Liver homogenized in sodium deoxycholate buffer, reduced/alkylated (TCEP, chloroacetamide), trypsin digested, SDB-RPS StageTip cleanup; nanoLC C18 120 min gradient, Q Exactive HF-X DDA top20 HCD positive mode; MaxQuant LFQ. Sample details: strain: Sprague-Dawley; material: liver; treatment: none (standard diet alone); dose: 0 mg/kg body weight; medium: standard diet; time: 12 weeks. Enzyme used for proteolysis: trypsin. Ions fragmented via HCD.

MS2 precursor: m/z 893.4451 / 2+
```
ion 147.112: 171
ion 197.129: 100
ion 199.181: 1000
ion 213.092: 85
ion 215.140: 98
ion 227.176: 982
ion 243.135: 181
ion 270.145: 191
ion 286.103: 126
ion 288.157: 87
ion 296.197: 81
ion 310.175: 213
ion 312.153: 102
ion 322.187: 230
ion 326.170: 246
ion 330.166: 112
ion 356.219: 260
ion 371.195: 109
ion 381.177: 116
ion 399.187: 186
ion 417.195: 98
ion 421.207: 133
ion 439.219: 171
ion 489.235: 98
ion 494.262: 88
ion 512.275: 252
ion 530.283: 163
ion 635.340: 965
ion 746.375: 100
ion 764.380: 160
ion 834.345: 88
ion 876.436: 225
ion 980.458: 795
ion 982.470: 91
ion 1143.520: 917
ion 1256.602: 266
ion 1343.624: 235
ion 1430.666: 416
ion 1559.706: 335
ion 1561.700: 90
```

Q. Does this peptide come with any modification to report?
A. No, there is none to report.

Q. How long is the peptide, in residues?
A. Residues: 15.

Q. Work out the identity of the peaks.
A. 147.112 y1+; 310.175 y2+; 439.219 y3+; 635.340 y5+; 764.380 y6+; 980.458 y8+; 1143.520 y9+; 1256.602 y10+; 1343.624 y11+; 1430.666 y12+; 1559.706 y13+; 227.176 b2+; 356.219 b3+; 530.283 b5+; 421.207 y3-H2O+; 746.375 y6-H2O+; 512.275 b5-H2O+; 199.181 a2+; 197.129 internal PV; 215.140 internal LE-CO; 243.135 internal LE; 270.145 internal SSL-H2O; 288.157 internal SSL; 312.153 internal LES-H2O; 326.170 internal EPV; 330.166 internal LES; 417.195 internal LESS; 489.235 internal PVEY

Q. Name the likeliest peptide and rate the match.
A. ILESSLYSEEPVEYK
Confidence: very high, 99%

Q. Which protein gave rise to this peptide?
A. Integrin subunit alpha 5 (Itga5, A0A8I6A7G7), residues 172 to 186.

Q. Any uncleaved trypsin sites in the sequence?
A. No.

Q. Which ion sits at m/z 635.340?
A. The ion observed at m/z 635.340 is y5+. It represents the last 5 residues (PVEYK), charge 1+.